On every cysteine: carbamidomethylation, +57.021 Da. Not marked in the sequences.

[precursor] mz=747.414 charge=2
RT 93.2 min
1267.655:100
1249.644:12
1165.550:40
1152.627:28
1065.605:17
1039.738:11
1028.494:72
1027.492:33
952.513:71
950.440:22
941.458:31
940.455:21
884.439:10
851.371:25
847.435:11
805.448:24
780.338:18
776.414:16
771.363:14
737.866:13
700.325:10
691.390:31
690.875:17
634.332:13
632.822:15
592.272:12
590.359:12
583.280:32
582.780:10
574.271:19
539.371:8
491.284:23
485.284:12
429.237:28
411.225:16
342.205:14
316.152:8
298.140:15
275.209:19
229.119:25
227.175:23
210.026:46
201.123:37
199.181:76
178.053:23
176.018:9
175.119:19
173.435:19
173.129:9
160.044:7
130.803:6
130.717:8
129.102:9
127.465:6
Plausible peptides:
* IIDSLFNTVTDKK: 0.99
Mods: none | Molecular formula: C67H112N16O22 | Cleavages seen: 9 of 12 | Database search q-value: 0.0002 | Protein match: UDP-glucose 6-dehydrogenase (UGDH, O60701) | Observed mass: 1492.813 Da
Annotation: {"y1-18": 129.102, "internal SL-28": 173.129, "a2": 199.181, "internal SL": 201.123, "b2": 227.175, "internal ID": 229.119, "y2": 275.209, "internal IDS-18": 298.140, "internal IDS": 316.152, "b3": 342.205, "b4-18": 411.225, "b4": 429.237, "y4": 491.284, "y5": 590.359, "y11^2": 634.332, "y12^2": 690.875, "y7": 805.448, "y8": 952.513, "y9": 1065.605, "y10": 1152.627, "y11-18": 1249.644, "y11": 1267.655}

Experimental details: Species: Homo sapiens. Sample details: strain: Huh7.5; material: hepatoma cells; treatment: transfected with eYFP-ATZ; extract: GFP-Trap pull-down of eYFP-ATZ. The proteins underwent trypsin digestion. Fragmentation method: HCD.